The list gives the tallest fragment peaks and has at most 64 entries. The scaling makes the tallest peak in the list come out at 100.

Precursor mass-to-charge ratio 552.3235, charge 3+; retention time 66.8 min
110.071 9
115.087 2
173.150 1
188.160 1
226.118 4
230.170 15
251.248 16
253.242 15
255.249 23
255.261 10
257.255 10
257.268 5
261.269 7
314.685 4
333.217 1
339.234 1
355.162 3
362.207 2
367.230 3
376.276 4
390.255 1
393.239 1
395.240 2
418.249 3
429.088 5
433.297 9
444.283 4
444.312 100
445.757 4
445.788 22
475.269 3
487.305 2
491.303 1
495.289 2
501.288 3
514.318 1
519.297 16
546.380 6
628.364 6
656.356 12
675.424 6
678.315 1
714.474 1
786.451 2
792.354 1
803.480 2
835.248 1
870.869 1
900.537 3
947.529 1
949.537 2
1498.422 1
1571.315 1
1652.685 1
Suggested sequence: (tmt)-STTHVPQELGK(tmt) - 99%
Modified residues: a TMT 6/10/11-plex tag on the N-terminus and a TMT 6/10/11-plex tag on K11; Molecular formula: C67[13C]8H125N17[15N]2O22; Calculated mass: 1653.9456 Da; Explained intensity: 28%; Backbone bonds with an ion: 9 of 10; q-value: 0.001; Protein's organism: Cyprinodon variegatus
Peak identities:
110.071	Imm-H
230.170	tag ion
355.162	int(PQE)
376.276	y1+
390.255	a2+
393.239	y5-H2O++
418.249	b2+
433.297	y2+
491.303	a3+
501.288	b3-H2O+
519.297	b3+
546.380	y3+
628.364	a4+
656.356	b4+
675.424	y4+
786.451	y5-NH3+
803.480	y5+
900.537	y6+

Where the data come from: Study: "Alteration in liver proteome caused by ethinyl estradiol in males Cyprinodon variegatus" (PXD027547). The sample material stems from Cyprinodon variegatus. Experimental condition: run type: fraction series; material: liver; sex: male; TMT mix: 5 ethinyl estradiol 100 ng/L pools and 5 solvent control (DMSO) pools; time: 7 days exposure. The protease here was trypsin. The instrument used was LTQ Orbitrap Elite.